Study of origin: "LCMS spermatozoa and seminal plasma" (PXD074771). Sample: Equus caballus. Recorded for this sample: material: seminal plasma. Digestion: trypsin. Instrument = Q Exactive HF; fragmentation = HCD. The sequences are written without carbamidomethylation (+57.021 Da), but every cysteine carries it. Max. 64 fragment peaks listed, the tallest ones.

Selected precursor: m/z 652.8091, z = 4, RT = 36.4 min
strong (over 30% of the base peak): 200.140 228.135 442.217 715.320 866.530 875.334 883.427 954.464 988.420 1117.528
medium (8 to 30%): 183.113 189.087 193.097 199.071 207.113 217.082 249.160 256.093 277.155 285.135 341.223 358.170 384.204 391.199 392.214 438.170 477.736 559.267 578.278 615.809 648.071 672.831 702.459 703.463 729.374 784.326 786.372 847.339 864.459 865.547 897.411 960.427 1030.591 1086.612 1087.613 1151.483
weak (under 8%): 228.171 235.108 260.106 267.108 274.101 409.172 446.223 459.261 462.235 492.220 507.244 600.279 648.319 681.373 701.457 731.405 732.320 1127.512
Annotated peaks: 392.214 (y4), 507.244 (y5 +D), 578.278 (y6 +A), 358.170 (y7^2+ +H), 786.372 (y8 +A), 883.427 (y9 +P), 442.217 (y9^2+), 954.464 (y10 +A), 477.736 (y10^2+), 1117.528 (y11 +Y), 559.267 (y11^2+), 615.809 (y12^2+ +I), 672.831 (y13^2+ +N), 729.374 (y14^2+ +L), 285.135 (b2 +FH), 384.204 (b3 +V), 600.279 (b5 +SE), 875.334 (b7 +DC), 438.170 (b7^2+), 988.420 (b8 +L), 1151.483 (b9 +Y), 847.339 (a7), 960.427 (a8), 189.087 (int. SE-CO), 199.071 (int. SE-H2O), 200.140 (int. LN-CO), 207.113 (int. YA-CO), 217.082 (int. SE), 228.135 (int. LN), 235.108 (int. YA), 249.160 (int. LY-CO), 256.093 (int. DTG-H2O), 274.101 (int. DTG), 277.155 (int. LY), 391.199 (int. YLN), 462.235 (int. NIYA), 492.220 (int. PAHAD)
Best match: FHVSEDCLYLNIYAPAHADTGSK [high]
Error: +0.3 ppm
Explained intensity: 74%
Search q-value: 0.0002
Protein: Carboxylic ester hydrolase (CES5A, F7C7A8)
Neutral mass: 2607.207 Da